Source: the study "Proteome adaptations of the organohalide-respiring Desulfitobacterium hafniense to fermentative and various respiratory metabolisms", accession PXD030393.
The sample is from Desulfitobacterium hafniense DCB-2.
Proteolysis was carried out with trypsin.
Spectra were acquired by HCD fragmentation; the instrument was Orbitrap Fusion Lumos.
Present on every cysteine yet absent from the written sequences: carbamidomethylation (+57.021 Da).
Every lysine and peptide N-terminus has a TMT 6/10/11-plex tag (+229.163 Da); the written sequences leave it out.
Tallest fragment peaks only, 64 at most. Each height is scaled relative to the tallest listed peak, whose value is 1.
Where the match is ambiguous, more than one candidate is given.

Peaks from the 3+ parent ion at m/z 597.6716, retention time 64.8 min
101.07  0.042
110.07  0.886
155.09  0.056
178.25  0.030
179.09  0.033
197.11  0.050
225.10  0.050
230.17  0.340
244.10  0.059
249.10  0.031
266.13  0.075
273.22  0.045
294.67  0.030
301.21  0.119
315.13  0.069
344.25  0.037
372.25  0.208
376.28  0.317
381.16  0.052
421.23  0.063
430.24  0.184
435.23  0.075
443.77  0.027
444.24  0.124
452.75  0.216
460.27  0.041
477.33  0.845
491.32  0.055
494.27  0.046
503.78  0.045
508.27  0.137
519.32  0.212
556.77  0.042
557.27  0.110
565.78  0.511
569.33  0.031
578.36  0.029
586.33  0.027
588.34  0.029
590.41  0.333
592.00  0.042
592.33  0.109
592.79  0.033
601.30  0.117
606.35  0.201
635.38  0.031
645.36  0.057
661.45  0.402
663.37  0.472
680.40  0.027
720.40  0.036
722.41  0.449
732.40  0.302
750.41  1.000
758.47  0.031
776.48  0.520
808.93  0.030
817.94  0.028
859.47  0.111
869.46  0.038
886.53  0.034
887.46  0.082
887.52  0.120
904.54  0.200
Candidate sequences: {"AAFSGSHQDAITK": "firm, 99%"}
Molecular formula: C73[13C]8H129N19[15N]2O24
Monoisotopic mass: 1789.9728 Da
Intensity explained: 90%
Protein's organism: Desulfitobacterium hafniense
Measured neutral mass: 1789.993 Da
Peptide ends: one end was not made by the enzyme
Annotated peaks:
m/z 376.28: y1
m/z 477.33: y2
m/z 590.41: y3
m/z 661.45: y4
m/z 776.48: y5
m/z 904.54: y6
m/z 301.21: b1
m/z 372.25: b2
m/z 519.32: b3
m/z 606.35: b4
m/z 663.37: b5
m/z 750.41: b6
m/z 887.46: b7
m/z 444.24: b7^2+
m/z 508.27: b8^2+
m/z 565.78: b9^2+
m/z 601.30: b10^2+
m/z 758.47: y5-H2O
m/z 886.53: y6-H2O
m/z 887.52: y6-NH3
m/z 443.77: y6-H2O^2+
m/z 588.34: b4-H2O
m/z 645.36: b5-H2O
m/z 732.40: b6-H2O
m/z 869.46: b7-H2O
m/z 435.23: b7-H2O^2+
m/z 556.77: b9-H2O^2+
m/z 557.27: b9-NH3^2+
m/z 592.79: b10-NH3^2+
m/z 273.22: a1
m/z 344.25: a2
m/z 491.32: a3
m/z 578.36: a4
m/z 635.38: a5
m/z 722.41: a6
m/z 859.47: a7
m/z 592.00: precursor-NH3^3+
m/z 197.11: int(SH-CO)
m/z 225.10: int(SH)
m/z 244.10: int(QD)
m/z 266.13: int(HQ)
m/z 315.13: int(QDA)
m/z 381.16: int(HQD)
m/z 101.07: Q immonium
m/z 110.07: H immonium
m/z 230.17: cleaved tag